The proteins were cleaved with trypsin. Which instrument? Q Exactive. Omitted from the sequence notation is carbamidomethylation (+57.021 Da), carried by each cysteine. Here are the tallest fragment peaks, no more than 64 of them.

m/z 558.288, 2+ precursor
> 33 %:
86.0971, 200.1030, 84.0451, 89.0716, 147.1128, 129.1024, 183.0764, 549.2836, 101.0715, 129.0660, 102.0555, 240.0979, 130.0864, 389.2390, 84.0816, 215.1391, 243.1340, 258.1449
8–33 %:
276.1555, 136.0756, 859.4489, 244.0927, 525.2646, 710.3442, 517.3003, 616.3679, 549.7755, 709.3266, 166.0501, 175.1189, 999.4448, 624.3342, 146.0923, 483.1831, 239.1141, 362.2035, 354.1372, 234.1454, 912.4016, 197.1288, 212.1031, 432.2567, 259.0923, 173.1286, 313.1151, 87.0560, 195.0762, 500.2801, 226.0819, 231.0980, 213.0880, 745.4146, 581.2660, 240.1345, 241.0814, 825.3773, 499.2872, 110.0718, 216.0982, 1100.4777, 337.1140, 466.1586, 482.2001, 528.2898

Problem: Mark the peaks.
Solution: y1 147.11; y2 276.16; y3 389.24; y4 517.30; y5 616.37; y6 745.41; y7 859.45; y1-H2O 129.10; y1-NH3 130.09; y2-H2O 258.14; y4-H2O 499.29; b2-H2O 239.11; b2-NH3 240.10; b3-NH3 354.14; b4-H2O 482.20; b4-NH3 483.18; b5-H2O 581.27; b6-H2O 709.33; a1 101.07; p-H2O 2+ 549.28; p-NH3 2+ 549.78; immonium E-H2O 84.05; immonium K-NH3 84.08; immonium L/I 86.10; immonium N 87.06; immonium E 102.06

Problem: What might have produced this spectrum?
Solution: QQNEVQLEK
Confidence: 0.99
Close rivals: none
Likely co-fragmented peptide: AQIEETSSDYDREK, charge 3, m/z 557.59; its peaks: b2 200.10; y3 432.26; y5 710.34; y6 825.38; y7 912.40; y8 999.44